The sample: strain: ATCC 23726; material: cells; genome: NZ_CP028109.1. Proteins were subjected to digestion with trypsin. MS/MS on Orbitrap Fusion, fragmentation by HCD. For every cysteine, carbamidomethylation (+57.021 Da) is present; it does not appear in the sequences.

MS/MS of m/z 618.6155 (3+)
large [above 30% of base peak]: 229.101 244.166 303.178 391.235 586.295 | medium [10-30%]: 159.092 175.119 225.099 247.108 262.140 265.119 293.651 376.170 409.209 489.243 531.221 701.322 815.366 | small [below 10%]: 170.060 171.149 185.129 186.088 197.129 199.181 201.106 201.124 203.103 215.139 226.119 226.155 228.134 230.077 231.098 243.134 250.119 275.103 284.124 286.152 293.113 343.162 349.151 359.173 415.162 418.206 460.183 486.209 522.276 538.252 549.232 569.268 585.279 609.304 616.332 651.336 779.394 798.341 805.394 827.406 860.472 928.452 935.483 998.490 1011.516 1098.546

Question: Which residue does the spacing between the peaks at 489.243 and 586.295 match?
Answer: Peak-to-peak difference 97.052; matches proline (P), residue mass 97.053.

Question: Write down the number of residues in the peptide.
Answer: Its length is 16 residues.

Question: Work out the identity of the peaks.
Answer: 586.295 [y5+], 303.178 [y2+], 531.221 [b5-H2O+], 815.366 [y7+], 489.243 [y4+], 175.119 [y1+], 265.119 [a2+], 293.651 [y5++], 701.322 [y6+], 186.088 [internal AN], 231.098 [internal TE], 215.139 [internal EL-CO], 418.206 [y3+], 460.183 [b4-H2O+], 286.152 [y2-NH3+], 928.452 [y8+], 284.124 [internal DPA], 228.134 [internal LN], 549.232 [b5+], 569.268 [y5-NH3+], 349.151 [internal YAN], 798.341 [y7-NH3+], 243.134 [internal EL], 230.077 [internal ND], 293.113 [b2+], 343.162 [internal LND], 275.103 [b2-H2O+], 203.103 [internal TE-CO]

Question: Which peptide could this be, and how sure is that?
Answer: EYANAFTELNDPADQR (confidence 0.99)

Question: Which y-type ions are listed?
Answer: y1, y2, y3, y4, y5, y6, y7 and y8.

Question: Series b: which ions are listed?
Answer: b2 and b5.

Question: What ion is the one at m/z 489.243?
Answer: At m/z 489.243 the ion is y4+, which denotes the last 4 residues (ADQR), charge 1+.

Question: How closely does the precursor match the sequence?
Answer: Calculation gives m/z 618.6149, hence an error of +1.0 ppm.